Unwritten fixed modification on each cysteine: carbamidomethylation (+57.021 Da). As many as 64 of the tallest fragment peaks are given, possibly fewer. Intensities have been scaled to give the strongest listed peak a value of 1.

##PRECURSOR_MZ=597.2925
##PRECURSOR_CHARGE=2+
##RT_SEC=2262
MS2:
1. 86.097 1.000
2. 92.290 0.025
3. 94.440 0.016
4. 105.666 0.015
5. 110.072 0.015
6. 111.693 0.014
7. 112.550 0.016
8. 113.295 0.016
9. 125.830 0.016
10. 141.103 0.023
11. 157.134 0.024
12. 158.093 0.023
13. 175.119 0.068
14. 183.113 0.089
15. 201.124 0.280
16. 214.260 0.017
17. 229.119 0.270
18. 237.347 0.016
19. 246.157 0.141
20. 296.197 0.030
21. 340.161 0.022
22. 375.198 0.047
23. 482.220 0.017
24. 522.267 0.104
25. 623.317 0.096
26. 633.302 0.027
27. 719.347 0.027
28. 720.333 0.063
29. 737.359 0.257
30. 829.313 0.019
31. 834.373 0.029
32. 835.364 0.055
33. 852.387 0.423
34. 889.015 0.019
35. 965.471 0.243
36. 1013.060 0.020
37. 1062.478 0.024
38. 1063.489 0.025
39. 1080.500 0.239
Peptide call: IDIDNTFEAR
Probability: 0.99
Theoretical neutral mass: 1192.5724 Da
From protein: Uncharacterized protein (FUG_LOCUS531, A0A2H3FL54)
Position in protein: 204-213
Observed mass: 1192.570 Da
Stretches of unproven order: none
Matched peaks: 175.119 = y1; 246.157 = y2; 375.198 = y3; 522.267 = y4; 623.317 = y5; 737.359 = y6; 852.387 = y7; 965.471 = y8; 1080.500 = y9; 229.119 = b2; 158.093 = y1-NH3; 719.347 = y6-H2O; 720.333 = y6-NH3; 834.373 = y7-H2O; 835.364 = y7-NH3; 1062.478 = y9-H2O; 201.124 = a2; 86.097 = imm. L/I; 1063.489 = y9-H2O isotope

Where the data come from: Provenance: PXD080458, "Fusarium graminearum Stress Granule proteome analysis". The origin of the sample is Fusarium graminearum. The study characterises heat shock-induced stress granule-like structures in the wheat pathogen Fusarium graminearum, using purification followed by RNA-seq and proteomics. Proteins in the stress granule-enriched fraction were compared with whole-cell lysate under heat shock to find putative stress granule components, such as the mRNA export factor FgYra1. Cleaved with trypsin. Data were collected on Q Exactive.